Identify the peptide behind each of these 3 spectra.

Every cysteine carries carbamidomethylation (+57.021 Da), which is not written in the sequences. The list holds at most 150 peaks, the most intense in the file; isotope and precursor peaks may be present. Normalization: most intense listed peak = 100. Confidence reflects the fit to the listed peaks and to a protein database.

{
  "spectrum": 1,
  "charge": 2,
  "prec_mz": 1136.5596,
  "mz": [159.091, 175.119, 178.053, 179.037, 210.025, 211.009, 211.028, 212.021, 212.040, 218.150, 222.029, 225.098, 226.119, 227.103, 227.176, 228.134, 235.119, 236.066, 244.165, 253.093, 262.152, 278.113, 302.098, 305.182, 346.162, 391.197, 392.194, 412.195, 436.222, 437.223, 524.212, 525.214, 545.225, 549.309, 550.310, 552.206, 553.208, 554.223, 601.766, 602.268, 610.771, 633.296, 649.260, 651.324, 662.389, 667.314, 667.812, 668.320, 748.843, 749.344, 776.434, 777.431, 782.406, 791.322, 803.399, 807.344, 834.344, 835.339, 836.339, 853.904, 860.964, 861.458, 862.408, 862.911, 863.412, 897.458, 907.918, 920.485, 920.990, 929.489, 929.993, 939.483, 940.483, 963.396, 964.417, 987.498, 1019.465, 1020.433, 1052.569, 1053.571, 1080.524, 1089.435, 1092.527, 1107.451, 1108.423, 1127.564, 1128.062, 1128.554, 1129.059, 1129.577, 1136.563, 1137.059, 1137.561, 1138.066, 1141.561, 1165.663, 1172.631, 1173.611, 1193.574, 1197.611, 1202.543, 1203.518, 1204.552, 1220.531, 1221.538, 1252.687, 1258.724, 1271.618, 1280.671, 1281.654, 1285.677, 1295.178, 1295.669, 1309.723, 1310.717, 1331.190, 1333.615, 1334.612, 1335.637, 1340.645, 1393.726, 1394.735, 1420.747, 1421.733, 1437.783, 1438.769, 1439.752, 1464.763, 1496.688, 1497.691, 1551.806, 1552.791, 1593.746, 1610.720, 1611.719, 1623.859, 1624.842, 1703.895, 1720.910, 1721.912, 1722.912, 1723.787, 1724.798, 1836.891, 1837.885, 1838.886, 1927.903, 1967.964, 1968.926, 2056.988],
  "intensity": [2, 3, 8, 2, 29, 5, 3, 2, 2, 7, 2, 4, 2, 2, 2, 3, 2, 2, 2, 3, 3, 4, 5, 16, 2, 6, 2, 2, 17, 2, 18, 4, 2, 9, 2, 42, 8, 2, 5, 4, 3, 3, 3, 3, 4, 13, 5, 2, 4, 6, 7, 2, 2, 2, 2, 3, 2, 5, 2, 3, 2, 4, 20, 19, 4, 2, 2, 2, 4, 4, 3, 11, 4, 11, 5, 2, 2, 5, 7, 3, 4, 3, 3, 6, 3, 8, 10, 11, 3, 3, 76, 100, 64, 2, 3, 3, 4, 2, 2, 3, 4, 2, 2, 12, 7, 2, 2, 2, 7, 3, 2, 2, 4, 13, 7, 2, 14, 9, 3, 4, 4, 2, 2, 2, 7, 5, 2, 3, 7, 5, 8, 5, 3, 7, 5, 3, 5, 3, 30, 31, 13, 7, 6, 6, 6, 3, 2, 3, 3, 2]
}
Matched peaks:
mz,ion
1137.059,parent^2 isotope
1136.563,parent^2
1137.561,parent^2 2nd isotope
552.206,b5
1721.912,y15 isotope
1720.910,y15
862.408,b15^2
862.911,b15^2 isotope
524.212,a5
436.222,y4
305.182,y3
1333.615,b12
1309.723,y12
1722.912,y15 2nd isotope
667.314,b12^2
1220.531,b11
963.396,b8
1128.554,parent-H2O^2 2nd isotope
1128.062,parent-H2O^2 isotope
549.309,y5
1334.612,b12 isotope
553.208,b5 isotope
1127.564,parent-H2O^2
1052.569,y9
218.150,y2
776.434,y7
1221.538,b11 isotope
1496.688,b13
1610.720,b14
1437.783,y13
1310.717,y12 isotope
1723.787,b15
391.197,internal LYN
1107.451,b10
1837.885,b16 isotope
1724.798,b15 isotope
1836.891,b16
749.344,b13^2 isotope
1438.769,y13 isotope
1611.719,b14 isotope
302.098,internal GED
835.339,b7
1624.842,y14 isotope
601.766,b11-H2O^2
667.812,b12^2 isotope
1497.691,b13 isotope
1020.433,b9
662.389,y6
602.268,b11-H2O^2 isotope
863.412,b15^2 2nd isotope
525.214,a5 isotope
748.843,b13^2
278.113,internal YN
225.098,internal DH-CO
920.990,y16-H2O^2 isotope
861.458,y15^2 isotope
929.489,y16^2
1335.637,b12 2nd isotope
1623.859,y14
1053.571,y9 isotope
1129.059,parent-H2O^2 3rd isotope
1165.663,y10
610.771,b11^2
649.260,b6
1838.886,b16 2nd isotope
853.904,b15-NH3^2
929.993,y16^2 isotope
228.134,internal NL
1089.435,b10-H2O
807.344,a7
1703.895,y15-NH3
253.093,internal DH
1203.518,b11-NH3
1420.747,y13-NH3
860.964,y15^2
1439.752,y13 2nd isotope
1252.687,y11
159.091,W immonium
1138.066,parent^2 3rd isotope
1421.733,y13-NH3 isotope
836.339,b7 isotope
227.176,internal IL
1019.465,b18-NH3^2
412.195,internal PWQ
920.485,y16-H2O^2
777.431,y7 isotope
554.223,b10^2
235.119,internal HP
545.225,b10-H2O^2
392.194,internal LYN isotope
437.223,y4 isotope
550.310,y5 isotope
668.320,b12^2 2nd isotope
Sequence: [Acetyl]-AGEDHPWQGSILYNLLMSAK [0.99]
Precursor error: +2.3 ppm; Backbone bonds with an ion: 15 of 19; Protein match: Nuclear receptor subfamily 0 group B member 1 (Nr0b1, Q61066)

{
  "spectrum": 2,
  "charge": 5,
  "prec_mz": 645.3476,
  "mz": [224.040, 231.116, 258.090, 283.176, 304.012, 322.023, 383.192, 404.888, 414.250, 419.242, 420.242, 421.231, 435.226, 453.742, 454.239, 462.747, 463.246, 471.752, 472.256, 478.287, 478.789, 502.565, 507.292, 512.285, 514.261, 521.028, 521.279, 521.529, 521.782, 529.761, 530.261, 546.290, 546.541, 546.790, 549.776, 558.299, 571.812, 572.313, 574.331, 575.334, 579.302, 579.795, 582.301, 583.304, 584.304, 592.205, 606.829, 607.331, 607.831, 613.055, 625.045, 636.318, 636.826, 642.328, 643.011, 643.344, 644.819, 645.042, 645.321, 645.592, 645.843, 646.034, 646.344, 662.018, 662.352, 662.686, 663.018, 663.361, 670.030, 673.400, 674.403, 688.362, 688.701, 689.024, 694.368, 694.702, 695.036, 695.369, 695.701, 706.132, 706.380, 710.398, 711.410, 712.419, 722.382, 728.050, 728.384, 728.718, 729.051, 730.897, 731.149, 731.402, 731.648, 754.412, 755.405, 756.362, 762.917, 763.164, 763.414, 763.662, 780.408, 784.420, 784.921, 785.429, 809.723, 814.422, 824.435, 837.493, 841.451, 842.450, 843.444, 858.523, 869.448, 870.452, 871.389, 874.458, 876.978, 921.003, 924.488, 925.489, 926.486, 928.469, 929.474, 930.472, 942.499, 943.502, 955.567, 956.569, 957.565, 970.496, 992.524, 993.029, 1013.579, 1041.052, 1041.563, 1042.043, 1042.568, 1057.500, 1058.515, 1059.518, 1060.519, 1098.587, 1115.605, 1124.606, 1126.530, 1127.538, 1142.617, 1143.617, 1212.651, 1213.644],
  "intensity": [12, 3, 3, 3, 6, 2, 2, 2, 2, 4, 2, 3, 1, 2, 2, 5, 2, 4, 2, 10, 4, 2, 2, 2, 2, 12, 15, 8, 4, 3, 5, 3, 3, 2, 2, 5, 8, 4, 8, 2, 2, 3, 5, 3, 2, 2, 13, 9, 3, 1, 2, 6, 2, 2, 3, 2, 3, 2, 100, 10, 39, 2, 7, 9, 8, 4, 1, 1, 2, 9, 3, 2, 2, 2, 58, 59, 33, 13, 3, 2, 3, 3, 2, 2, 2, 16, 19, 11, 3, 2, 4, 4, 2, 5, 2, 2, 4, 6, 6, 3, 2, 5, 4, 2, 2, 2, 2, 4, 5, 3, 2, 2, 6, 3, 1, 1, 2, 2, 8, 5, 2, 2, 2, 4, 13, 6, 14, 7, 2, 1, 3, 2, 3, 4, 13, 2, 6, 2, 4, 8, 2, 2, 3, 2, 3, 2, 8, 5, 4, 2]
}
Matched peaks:
mz,ion
694.702,y22^3 isotope
694.368,y22^3
695.036,y22^3 2nd isotope
728.384,y23^3 isotope
728.050,y23^3
955.567,y10
695.369,y22^3 3rd isotope
942.499,b9
1041.563,b10
606.829,y12^2
728.718,y23^3 2nd isotope
478.287,y10^2
607.331,y12^2 isotope
673.400,y7
662.018,y21^3
662.352,y21^3 isotope
574.331,y6
924.488,b9-H2O
1142.617,b11
571.812,b11^2
956.569,y10 isotope
943.502,b9 isotope
1042.568,b10 isotope
784.420,y16^2
462.747,b9-H2O^2
1143.617,b11 isotope
754.412,b7
558.299,b5
841.451,b8
925.489,b9-H2O isotope
1212.651,y12
784.921,y16^2 isotope
662.686,y21^3 2nd isotope
1041.052,y22^2
478.789,y10^2 isotope
572.313,b11^2 isotope
471.752,b9^2
258.090,internal PC
283.176,internal PGK
729.051,y23^3 3rd isotope
421.231,b8^2
1013.579,a10
1115.605,y11
674.403,y7 isotope
643.011,y20^3
607.831,y12^2 2nd isotope
842.450,b8 isotope
992.524,y21^2
512.285,b10-H2O^2
643.344,y20^3 isotope
514.261,internal PGSSGK
1213.644,y12 isotope
463.246,b9-H2O^2 isotope
785.429,y16^2 2nd isotope
755.405,b7 isotope
472.256,b9^2 isotope
858.523,y9
843.444,b8 2nd isotope
404.888,y12^3
575.334,y6 isotope
876.978,y18^2
993.029,y21^2 isotope
1124.606,b11-H2O
926.486,b9-H2O 2nd isotope
957.565,y10 2nd isotope
663.018,y21^3 3rd isotope
Sequence: SSQVRPVSTVTPGSSGKGANLPCPGKVGSAALR [0.99]
Precursor error: +2.4 ppm; Backbone bonds with an ion: 16 of 32; Protein match: Treacle protein (Tcof1, O08784)

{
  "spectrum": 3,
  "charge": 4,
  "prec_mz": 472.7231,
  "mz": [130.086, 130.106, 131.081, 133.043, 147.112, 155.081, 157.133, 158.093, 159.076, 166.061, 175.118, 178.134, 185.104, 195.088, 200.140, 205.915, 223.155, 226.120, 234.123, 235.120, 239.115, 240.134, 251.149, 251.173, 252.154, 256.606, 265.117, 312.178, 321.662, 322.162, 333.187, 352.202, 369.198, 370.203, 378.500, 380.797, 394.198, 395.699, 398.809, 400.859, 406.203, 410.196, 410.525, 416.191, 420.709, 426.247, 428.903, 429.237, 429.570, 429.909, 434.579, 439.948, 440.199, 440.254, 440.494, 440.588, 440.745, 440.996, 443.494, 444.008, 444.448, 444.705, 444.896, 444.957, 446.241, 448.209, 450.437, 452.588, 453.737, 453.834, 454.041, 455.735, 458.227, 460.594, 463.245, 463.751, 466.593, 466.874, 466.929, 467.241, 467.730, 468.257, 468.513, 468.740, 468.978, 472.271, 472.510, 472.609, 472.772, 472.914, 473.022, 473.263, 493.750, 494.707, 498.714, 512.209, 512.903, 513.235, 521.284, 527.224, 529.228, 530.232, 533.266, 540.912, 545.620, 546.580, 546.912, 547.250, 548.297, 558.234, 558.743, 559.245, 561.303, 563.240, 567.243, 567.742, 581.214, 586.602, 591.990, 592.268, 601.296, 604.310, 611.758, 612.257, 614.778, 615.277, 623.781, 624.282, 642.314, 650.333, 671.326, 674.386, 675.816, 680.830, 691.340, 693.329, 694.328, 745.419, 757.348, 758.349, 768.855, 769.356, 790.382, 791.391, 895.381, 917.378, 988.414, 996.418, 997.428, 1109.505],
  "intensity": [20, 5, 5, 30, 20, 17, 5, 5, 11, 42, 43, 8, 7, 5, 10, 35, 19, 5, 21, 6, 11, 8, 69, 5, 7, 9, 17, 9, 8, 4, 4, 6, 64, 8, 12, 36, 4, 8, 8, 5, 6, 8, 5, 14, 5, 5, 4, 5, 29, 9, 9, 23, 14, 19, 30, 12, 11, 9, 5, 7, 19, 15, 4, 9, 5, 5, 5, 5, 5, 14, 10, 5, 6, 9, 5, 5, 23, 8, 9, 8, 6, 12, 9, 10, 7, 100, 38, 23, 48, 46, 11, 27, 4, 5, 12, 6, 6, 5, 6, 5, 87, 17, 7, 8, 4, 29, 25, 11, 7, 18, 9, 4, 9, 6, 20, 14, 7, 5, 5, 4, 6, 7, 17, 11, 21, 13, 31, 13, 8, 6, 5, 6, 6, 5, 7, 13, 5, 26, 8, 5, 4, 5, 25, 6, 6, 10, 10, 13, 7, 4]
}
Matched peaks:
mz,ion
529.228,y4
251.149,b2
369.198,y3
175.118,y1
623.781,b11^2
133.043,C(cam) immonium
546.580,y14^3
745.419,b7-H2O
546.912,y14^3 isotope
614.778,b11-H2O^2
444.448,y15^4
223.155,a2
611.758,y10^2
530.232,y4 isotope
265.117,y4^2
444.705,y15^4 isotope
416.191,b11^3
624.282,b11^2 isotope
615.277,b11-H2O^2 isotope
612.257,y10^2 isotope
547.250,y14^3 2nd isotope
917.378,y7
988.414,y8
312.178,y2
444.957,y15^4 2nd isotope
256.606,y4-NH3^2
370.203,y3 isotope
321.662,y5^2
642.314,y5
757.348,y6
185.104,y3^2
581.214,internal PHACD
252.154,b2 isotope
512.209,y4-NH3
563.240,y9^2
352.202,b3
675.816,y11^2
512.903,y13^3
769.356,y13^2 isotope
758.349,y6 isotope
671.326,b12-H2O^2
513.235,y13^3 isotope
494.707,y8^2
158.093,y1-NH3
768.855,y13^2
592.268,y15^3
322.162,y5^2 isotope
Sequence: IHTGEKPHACDICGHR [0.99]
Precursor error: +0.3 ppm; Backbone bonds with an ion: 14 of 15; Protein match: Zinc finger and SCAN domain-containing protein 10 (Zscan10, Q3URR7)

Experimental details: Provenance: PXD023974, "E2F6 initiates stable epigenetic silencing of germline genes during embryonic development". Sampled organism(s): Mus musculus. The study asks how the transcription factor E2F6, a PRC1.6 subunit, targets DNA methylation silencing to germline genes in early mouse embryonic development. For the proteomics part, anti-HA immunoprecipitations from nuclear extracts of mouse embryonic stem cells stably expressing 3xHA-E2F6 were compared with immunoprecipitations from untransfected control cells to identify E2F6 interaction partners. Instrument: Q Exactive Plus.